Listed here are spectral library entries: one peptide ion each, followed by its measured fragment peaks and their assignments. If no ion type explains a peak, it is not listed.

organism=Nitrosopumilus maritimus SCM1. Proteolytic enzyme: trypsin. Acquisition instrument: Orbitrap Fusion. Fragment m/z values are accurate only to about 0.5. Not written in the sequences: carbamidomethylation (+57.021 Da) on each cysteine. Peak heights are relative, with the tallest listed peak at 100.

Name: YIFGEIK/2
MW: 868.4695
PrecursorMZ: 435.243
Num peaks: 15
120.10 23 imm(F)
129.14 22 y1-H2O
147.09 25 y1
242.21 5 y2-H2O
249.22 100 a2
260.25 36 y2
277.20 11 b2
371.24 7 y3-H2O
389.26 6 y3
446.31 19 y4
575.36 4 y5-H2O
593.39 99 y5
594.38 30 y5 M+1
706.45 20 y6
707.47 12 y6 M+1
How sure: secure, 99%